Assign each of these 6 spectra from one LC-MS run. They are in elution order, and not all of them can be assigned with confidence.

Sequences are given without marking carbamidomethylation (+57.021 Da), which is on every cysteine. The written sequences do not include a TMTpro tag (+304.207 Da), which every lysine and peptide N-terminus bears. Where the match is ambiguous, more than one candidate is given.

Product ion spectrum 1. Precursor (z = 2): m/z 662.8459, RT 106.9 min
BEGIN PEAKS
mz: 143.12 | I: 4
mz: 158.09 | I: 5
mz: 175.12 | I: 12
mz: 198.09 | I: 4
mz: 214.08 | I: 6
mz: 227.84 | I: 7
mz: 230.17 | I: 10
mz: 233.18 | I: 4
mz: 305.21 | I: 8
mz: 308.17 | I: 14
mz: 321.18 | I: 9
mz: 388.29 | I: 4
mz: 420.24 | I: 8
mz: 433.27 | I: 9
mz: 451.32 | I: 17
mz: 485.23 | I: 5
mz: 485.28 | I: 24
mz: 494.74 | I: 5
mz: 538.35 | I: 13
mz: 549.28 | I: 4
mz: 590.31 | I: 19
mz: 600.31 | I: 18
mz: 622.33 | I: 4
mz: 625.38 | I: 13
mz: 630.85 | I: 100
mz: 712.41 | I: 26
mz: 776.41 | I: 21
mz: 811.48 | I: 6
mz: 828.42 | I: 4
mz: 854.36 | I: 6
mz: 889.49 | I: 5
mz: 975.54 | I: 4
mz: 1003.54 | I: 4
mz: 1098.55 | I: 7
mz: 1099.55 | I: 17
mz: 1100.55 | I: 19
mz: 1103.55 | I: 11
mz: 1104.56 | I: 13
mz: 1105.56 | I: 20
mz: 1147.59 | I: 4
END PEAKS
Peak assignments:
y1-NH3	158.09
y1	175.12
tag ion	305.21
b1	433.27
y4-CH4SO	485.28
y4	549.28
y5-CH4SO	600.31
precursor-CH4SO++	630.85
b4	776.41
y7-CH4SO	828.42
b5	889.49
a6	975.54
b6	1003.54
Match: QLDDLNM[+15.9949]R, 0.90
Monoisotopic mass: 1323.6777 Da | Precursor mass error: -0.4 ppm | Intensity explained: 44% | Source protein: Utrophin (UTRN, P46939) | Stretches of unproven order: L2-D4

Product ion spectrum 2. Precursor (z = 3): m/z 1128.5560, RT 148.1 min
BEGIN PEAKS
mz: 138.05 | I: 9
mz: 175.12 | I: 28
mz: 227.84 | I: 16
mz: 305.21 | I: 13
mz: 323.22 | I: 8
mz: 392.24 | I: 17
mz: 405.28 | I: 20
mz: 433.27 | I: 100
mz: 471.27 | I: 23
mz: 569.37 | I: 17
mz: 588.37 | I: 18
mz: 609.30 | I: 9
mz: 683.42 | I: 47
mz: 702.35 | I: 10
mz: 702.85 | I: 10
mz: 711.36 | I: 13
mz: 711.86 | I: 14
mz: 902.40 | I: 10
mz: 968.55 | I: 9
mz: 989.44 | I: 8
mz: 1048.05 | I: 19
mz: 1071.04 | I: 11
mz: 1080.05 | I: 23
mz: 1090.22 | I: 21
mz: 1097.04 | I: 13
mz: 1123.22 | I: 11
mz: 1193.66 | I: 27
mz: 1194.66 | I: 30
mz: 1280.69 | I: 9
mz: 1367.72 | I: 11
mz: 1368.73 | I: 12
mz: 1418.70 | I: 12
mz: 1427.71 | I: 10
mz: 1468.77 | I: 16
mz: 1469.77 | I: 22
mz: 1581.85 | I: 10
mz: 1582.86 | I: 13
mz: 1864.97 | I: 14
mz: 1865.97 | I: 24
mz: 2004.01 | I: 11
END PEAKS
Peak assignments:
y1	175.12
tag ion	305.21
a1	405.28
b1	433.27
y5	569.37
PPGTQQ internal	609.30
y6	683.42
b11-H3PO4++	711.36
b11-H3PO4++ M+1	711.86
y9	968.55
y11	1193.66
y11 M+1	1194.66
y12	1280.69
y13	1367.72
y13 M+1	1368.73
y14	1468.77
y14 M+1	1469.77
y15	1581.85
y15 M+1	1582.86
y18	1864.97
y18 M+1	1865.97
Match: QPPGTQQSHSS[+79.9663]PGEITSSPQGLDNPALLR, 0.70; QPPGTQQSHS[+79.9663]SPGEITSSPQGLDNPALLR, 0.10; QPPGTQQS[+79.9663]HSSPGEITSSPQGLDNPALLR, 0.05; anything else, 0.15
Source protein: Protein DDI1 homolog 2 (DDI2, Q5TDH0)

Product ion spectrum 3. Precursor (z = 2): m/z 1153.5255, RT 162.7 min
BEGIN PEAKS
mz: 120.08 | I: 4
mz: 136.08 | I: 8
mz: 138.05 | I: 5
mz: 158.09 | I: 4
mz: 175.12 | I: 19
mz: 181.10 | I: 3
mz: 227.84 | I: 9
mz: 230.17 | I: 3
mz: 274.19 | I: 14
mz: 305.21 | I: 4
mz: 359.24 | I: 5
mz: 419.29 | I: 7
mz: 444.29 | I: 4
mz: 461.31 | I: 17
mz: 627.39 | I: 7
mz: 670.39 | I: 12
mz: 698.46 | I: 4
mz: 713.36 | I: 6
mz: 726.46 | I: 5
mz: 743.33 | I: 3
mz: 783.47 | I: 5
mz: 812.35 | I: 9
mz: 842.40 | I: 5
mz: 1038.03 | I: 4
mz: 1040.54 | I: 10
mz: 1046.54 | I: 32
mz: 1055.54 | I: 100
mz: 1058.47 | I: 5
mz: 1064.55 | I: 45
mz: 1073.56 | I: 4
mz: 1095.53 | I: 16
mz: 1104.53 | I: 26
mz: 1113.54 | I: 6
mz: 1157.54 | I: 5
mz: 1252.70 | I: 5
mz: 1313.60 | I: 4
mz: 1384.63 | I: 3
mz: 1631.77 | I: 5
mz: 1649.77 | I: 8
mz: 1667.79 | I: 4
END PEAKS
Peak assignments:
immonium F	120.08
immonium Y	136.08
y1-NH3	158.09
y1	175.12
y2	274.19
tag ion	305.21
b1	461.31
b3-H3PO4	627.39
y5	713.36
b4-H3PO4	726.46
y6	842.40
y8	1058.47
precursor-H3PO4++	1104.53
y9	1157.54
y11-H3PO4	1313.60
y12-H3PO4	1384.63
Match: RPS[+79.9663]VASS[+79.9663]VSEEYFEVR, 0.60; RPS[+79.9663]VAS[+79.9663]SVSEEYFEVR, 0.40
Source protein: Protein FAM83G (FAM83G, A6ND36)

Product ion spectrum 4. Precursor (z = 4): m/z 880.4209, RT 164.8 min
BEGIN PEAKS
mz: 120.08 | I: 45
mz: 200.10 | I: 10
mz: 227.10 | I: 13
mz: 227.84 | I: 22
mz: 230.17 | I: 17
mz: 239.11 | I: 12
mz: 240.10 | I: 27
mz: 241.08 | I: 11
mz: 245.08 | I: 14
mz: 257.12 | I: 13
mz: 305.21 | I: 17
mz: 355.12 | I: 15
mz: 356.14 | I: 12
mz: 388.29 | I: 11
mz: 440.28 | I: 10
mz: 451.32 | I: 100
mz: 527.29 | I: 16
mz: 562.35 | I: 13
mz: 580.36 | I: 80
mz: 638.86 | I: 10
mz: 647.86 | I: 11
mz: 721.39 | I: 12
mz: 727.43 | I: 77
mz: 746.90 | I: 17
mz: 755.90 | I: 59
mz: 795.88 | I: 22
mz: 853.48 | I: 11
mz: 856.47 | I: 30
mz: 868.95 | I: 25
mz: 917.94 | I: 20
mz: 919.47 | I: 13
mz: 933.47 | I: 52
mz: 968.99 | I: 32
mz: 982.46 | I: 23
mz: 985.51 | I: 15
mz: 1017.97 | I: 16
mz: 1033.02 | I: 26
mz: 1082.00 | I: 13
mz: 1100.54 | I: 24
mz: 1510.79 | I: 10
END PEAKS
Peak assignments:
immonium F	120.08
AQ internal	200.10
PE internal	227.10
DE internal	245.08
QQ internal	257.12
tag ion	305.21
PEE internal	356.14
y1	451.32
y2-H2O	562.35
y2	580.36
b10++	647.86
b11++	721.39
y3	727.43
b12-H3PO4++	755.90
b12-H2O++	795.88
b5	853.48
y4	856.47
b14-H3PO4++	868.95
b14++	917.94
b15-H3PO4++	933.47
b16-H3PO4++	968.99
b15++	982.46
y5	985.51
b16++	1017.97
b17-H3PO4++	1033.02
b17++	1082.00
y6	1100.54
b12-H3PO4	1510.79
Match: SFGTRPLSSGFS[+79.9663]PEEAQQQDEEFEK, 0.98
Monoisotopic mass: 3517.6536 Da | Precursor mass error: +0.3 ppm | Intensity explained: 81% | Source protein: 182 kDa tankyrase-1-binding protein (TNKS1BP1, Q9C0C2) | Stretches of unproven order: S1-R5, P6-G10, S12-E14

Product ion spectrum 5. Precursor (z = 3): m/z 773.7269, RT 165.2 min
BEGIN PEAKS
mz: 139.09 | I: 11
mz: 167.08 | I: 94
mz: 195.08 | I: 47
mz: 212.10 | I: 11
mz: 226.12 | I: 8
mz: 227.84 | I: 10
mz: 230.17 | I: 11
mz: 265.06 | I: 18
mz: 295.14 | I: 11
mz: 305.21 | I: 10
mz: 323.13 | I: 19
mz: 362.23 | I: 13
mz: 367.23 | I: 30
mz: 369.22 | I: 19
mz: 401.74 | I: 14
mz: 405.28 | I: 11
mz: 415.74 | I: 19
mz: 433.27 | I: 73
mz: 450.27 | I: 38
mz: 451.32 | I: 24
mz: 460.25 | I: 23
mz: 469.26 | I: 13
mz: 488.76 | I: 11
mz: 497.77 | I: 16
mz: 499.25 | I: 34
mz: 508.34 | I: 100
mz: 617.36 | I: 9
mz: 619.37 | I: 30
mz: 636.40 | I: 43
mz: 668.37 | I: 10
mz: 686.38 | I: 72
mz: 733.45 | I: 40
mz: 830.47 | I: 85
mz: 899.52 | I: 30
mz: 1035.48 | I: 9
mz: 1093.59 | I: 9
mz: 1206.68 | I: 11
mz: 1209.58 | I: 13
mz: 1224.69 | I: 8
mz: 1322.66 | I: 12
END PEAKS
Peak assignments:
PQ internal	226.12
S[+79.9663]P internal	265.06
tag ion	305.21
b1	362.23
y4++	367.23
y5-H3PO4++	401.74
a2	405.28
b2	433.27
y6-H3PO4++	450.27
y1	451.32
y6++	499.25
y2	508.34
b4	617.36
y3-NH3	619.37
y3	636.40
b5-H3PO4	686.38
y4	733.45
y6-H3PO4	899.52
b8-H2O	1035.48
b10	1209.58
b11-H3PO4	1224.69
b11	1322.66
Match: GAPSS[+79.9663]PATGVLPS[+79.9663]PQGK, 0.98
Monoisotopic mass: 2318.1570 Da | Precursor mass error: +0.8 ppm | Intensity explained: 60% | Source protein: Nucleoporin NUP188 (NUP188, Q5SRE5) | Stretches of unproven order: P3-S4, S5-V10, P12-S13

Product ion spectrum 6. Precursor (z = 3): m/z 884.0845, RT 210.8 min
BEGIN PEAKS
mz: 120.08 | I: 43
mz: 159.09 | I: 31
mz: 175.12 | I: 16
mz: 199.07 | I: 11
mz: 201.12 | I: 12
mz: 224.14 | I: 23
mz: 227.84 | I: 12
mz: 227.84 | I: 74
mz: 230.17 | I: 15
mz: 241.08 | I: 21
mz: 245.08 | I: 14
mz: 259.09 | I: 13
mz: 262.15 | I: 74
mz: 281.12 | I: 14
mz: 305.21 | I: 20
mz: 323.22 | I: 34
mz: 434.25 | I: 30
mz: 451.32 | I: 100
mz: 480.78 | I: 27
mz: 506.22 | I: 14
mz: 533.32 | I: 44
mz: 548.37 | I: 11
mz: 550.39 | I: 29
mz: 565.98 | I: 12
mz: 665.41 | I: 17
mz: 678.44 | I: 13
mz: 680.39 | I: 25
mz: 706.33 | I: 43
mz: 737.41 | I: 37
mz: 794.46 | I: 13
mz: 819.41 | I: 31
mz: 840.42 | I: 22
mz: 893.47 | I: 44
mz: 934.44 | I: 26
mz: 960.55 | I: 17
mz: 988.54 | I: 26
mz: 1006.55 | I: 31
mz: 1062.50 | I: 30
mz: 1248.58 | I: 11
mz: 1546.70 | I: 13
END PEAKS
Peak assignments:
immonium F	120.08
immonium W	159.09
y1	175.12
SL internal	201.12
ED internal	245.08
y2	262.15
tag ion	305.21
b1	434.25
y4	506.22
b2	533.32
b3	680.39
y6	706.33
b4	737.41
y7	819.41
b6-H3PO4	893.47
y8	934.44
b7-H3PO4	1006.55
y9	1062.50
y10	1248.58
y13	1546.70
Match: EVFGS[+79.9663]SLPSNWQDISLEDSR, 0.60; EVFGSS[+79.9663]LPSNWQDISLEDSR, 0.40
Source protein: Large ribosomal subunit protein mL50 (MRPL50, Q8N5N7)

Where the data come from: Species sampled: Homo sapiens. The sample: method: TMTpro 18-plex, Orbitrap HCD MS2. The enzyme used for digestion was trypsin. Fragmentation was carried out by HCD.